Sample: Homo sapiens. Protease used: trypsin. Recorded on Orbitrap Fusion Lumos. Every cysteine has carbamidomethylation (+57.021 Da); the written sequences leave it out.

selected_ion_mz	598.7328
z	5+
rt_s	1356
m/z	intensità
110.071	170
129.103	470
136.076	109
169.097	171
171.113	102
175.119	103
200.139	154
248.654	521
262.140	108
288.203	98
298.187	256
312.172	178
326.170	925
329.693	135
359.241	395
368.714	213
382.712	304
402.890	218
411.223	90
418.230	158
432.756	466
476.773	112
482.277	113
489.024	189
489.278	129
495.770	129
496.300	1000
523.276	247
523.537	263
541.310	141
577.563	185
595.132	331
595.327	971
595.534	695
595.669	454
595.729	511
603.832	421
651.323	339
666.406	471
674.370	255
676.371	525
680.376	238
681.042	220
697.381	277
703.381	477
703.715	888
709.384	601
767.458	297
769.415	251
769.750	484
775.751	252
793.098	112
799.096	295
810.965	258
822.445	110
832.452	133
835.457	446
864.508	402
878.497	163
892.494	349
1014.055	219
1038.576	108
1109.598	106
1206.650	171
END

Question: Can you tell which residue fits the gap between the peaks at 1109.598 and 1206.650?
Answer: The observed gap, 97.052, agrees with the residue mass of proline (P), 97.053.

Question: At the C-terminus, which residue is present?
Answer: Arginine, written R.

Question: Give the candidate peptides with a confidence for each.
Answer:
  RAHSAQIAKPIRPGHYPASSPTAVHAIR - 99%

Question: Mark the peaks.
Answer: 110.07 is Imm-H, 136.08 is Imm-Y, 169.10 is PA internal, 171.11 is AV internal, 175.12 is y1, 200.14 is AK internal, 248.65 is y4++, 262.14 is b5++, 288.20 is y2, 298.19 is y5++, 326.17 is b6++, 359.24 is y3, 382.71 is b7++, 402.89 is y12+++, 418.23 is b8++, 432.76 is y8++, 482.28 is b9++, 496.30 is y4, 523.28 is b5, 595.13 is prec-H2O^5, 595.33 is b16+++, 603.83 is y12++, 666.41 is y6, 676.37 is y19+++, 680.38 is b19+++, 709.38 is b20+++, 767.46 is y7, 799.10 is b23+++, 810.97 is b15++, 835.46 is b8, 864.51 is y8, 892.49 is b16++, 1014.06 is y19++, 1038.58 is y10, 1109.60 is y11, 1206.65 is y12

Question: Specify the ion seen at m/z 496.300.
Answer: It is y4 at m/z 496.300: the last 4 residues (HAIR), charge 1+.

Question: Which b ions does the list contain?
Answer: b5, b6, b7, b8, b9, b15, b16, b19, b20 and b23.

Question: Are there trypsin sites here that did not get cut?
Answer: Number missed: 1, directly after R1.

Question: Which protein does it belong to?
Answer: Kinesin heavy chain isoform 5C (KIF5C, O60282), residues 916 to 943.